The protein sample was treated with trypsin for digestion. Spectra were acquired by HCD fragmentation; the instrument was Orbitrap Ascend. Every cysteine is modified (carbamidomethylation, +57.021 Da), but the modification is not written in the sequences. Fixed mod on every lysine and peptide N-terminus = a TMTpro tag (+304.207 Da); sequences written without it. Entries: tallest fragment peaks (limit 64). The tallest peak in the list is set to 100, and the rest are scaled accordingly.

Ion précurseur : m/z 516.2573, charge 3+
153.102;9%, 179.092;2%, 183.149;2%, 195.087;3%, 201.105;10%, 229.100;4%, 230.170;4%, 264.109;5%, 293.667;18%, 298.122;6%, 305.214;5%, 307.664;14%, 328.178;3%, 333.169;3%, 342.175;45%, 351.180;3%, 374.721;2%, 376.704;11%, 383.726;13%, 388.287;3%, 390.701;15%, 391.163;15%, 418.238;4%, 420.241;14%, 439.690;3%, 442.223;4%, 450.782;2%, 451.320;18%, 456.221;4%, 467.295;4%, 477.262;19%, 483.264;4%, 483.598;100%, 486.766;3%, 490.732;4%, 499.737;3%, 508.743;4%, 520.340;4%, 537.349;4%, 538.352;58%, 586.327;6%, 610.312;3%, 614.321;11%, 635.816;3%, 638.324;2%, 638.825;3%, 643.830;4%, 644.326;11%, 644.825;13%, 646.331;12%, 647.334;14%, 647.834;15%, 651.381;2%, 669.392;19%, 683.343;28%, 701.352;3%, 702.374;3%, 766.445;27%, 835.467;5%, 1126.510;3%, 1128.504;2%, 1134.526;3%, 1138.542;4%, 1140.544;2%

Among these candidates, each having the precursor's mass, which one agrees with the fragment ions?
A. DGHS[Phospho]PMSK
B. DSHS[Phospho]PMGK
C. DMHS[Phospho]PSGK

A = DGHS[Phospho]PMSK. In terms of matched b and y ions, the counts are 11 for A, 3 for B and 2 for C.

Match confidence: 0.99
What each peak is: precursor-98(3+) at 483.60 | y2 at 538.35 | b4-98(2+) at 342.18 | b4-98 at 683.34 | y4 at 766.45 | b2 at 477.26 | y3 at 669.39 | y1 at 451.32 | b5-98(2+) at 390.70 | b4(2+) at 391.16 | b3(2+) at 307.66 | b1 at 420.24 | y4(2+) at 383.73 | b3 at 614.32 | int(PM-28) at 201.11 | a3 at 586.33 | tag ion at 305.21 | y5-98 at 835.47 | b6-98(2+) at 456.22 | y5-98(2+) at 418.24 | int(PM) at 229.10 | y2-18 at 520.34 | int(GH) at 195.09 | b5(2+) at 439.69 | y6-98(2+) at 486.77 | b7-98(2+) at 499.74 | y4-18(2+) at 374.72 | y3-18 at 651.38